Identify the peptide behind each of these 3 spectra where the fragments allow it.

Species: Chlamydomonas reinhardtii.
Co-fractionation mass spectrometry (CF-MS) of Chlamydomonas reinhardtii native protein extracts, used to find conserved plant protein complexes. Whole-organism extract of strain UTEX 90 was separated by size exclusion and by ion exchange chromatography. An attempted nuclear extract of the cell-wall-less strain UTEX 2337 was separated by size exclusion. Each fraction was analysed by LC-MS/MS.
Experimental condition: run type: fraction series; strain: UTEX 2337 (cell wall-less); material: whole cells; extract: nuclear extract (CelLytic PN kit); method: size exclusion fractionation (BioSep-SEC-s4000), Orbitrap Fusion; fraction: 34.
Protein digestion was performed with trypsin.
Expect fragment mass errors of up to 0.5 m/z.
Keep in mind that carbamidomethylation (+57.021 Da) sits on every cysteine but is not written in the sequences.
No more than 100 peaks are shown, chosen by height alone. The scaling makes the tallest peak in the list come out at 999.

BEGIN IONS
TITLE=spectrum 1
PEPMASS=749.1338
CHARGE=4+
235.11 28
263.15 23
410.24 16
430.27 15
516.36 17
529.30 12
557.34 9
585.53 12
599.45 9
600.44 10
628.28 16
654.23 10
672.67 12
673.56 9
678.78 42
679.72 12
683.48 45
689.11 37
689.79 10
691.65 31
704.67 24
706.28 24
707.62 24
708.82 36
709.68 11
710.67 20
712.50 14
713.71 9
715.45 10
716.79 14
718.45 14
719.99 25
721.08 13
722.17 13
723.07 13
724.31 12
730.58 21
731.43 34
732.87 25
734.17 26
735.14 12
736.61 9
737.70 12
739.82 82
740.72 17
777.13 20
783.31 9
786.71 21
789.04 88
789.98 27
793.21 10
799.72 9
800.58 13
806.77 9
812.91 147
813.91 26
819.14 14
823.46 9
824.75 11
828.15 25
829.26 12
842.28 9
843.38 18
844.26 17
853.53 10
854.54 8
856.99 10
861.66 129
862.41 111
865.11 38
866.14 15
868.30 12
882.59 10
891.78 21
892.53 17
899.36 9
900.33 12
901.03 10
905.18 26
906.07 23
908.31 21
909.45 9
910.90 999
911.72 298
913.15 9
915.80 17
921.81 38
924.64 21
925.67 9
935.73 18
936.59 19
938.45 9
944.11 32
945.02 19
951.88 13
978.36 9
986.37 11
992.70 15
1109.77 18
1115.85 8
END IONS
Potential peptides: unknown
Measured neutral mass: 2992.506 Da

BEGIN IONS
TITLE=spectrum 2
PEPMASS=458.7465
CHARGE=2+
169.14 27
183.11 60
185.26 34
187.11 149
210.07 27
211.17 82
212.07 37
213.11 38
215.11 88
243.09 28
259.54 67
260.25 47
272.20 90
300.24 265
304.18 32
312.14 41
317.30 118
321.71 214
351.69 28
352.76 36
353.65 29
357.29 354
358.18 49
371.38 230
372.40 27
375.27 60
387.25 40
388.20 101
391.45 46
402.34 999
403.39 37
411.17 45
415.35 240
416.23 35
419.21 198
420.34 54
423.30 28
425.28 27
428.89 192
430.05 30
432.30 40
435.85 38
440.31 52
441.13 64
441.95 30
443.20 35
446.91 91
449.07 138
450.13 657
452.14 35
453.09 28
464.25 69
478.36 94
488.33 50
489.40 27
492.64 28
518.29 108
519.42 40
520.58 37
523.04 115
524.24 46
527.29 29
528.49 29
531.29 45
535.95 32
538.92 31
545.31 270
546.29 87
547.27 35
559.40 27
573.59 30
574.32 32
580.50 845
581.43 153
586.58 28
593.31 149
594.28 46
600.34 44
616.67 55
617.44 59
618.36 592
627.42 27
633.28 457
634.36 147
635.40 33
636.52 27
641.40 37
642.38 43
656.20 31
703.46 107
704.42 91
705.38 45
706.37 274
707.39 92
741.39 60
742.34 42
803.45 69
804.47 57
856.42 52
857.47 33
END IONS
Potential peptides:
1. LADATGGRR: 0.30
2. PLLEAAM(ox)R: 0.25
3. another sequence or form: 0.45
Another sequence also explains some of the peaks.
Measured neutral mass: 915.478 Da
Marked peaks under the best match:
mz,ion
185.26,b2+
272.20,a3+
300.24,b3+
371.38,b4+ or y3-NH3+
388.20,y3+
402.34,y8++
450.13,parent-H2O++
617.44,y6+
803.45,y8+

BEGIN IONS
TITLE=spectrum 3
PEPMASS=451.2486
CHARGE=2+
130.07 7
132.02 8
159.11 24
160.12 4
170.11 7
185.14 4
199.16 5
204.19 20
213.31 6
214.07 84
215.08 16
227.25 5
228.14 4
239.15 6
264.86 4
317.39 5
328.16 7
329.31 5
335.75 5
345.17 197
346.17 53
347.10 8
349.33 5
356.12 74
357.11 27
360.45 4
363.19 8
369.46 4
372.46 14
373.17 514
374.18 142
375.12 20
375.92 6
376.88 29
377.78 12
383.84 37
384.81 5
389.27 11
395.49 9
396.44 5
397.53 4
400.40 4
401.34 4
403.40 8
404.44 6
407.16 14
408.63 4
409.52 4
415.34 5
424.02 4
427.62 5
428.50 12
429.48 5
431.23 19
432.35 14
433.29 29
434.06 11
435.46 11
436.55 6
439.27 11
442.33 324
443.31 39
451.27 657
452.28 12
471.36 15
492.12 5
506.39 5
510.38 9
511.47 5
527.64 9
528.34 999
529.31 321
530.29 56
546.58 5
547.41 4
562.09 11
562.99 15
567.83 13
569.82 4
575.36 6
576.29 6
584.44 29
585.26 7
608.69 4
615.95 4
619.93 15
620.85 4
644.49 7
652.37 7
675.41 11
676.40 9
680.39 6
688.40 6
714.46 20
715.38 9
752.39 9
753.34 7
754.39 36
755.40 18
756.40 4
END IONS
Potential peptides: none found
Measured neutral mass: 900.483 Da